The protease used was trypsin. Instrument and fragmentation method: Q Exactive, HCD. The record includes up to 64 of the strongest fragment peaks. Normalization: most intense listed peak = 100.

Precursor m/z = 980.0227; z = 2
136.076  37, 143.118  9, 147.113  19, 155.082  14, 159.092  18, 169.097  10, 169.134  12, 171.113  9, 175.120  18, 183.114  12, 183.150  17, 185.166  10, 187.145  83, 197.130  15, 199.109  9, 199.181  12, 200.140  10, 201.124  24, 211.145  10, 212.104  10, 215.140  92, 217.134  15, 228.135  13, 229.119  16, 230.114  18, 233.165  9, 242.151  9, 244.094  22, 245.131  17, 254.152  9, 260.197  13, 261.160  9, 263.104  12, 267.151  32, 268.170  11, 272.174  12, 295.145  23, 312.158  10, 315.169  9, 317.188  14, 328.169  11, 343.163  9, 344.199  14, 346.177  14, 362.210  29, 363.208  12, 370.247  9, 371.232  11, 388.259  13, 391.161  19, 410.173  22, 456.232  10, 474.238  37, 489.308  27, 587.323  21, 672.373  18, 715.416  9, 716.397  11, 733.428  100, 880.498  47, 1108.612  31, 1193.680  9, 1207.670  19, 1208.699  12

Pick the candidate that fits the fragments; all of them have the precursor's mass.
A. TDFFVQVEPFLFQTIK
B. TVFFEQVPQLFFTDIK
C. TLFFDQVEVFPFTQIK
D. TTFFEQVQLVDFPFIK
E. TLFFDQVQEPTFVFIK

C. Matched ions (b and y): 3 for A, 5 for B, 10 for C, 2 for D and 6 for E.

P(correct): 0.99
Assignments:
- y1, 147.11
- y2, 260.20
- y3, 388.26
- y4, 489.31
- y6, 733.43
- y7, 880.50
- y9, 1108.61
- y10, 1207.67
- b2, 215.14
- b3, 362.21
- y3-H2O, 370.25
- y3-NH3, 371.23
- y6-H2O, 715.42
- y6-NH3, 716.40
- b2-H2O, 197.13
- b3-H2O, 344.20
- a2, 187.15
- int QV-CO, 200.14
- int VE-CO, 201.12
- int TQ-H2O, 212.10
- int FP-CO, 217.13
- int QV, 228.14
- int VE, 229.12
- int TQ, 230.11
- int LF-CO, 233.17
- int QI, 242.15
- int DQ, 244.09
- int FP, 245.13
- int LF, 261.16
- int FD, 263.10
- int FF-CO, 267.15
- int FF, 295.15
- int PFT-H2O, 328.17
- int DQV, 343.16
- int PFT, 346.18
- int FDQ, 391.16
- int FFD, 410.17
- int PFTQ, 474.24
- int PFTQI, 587.32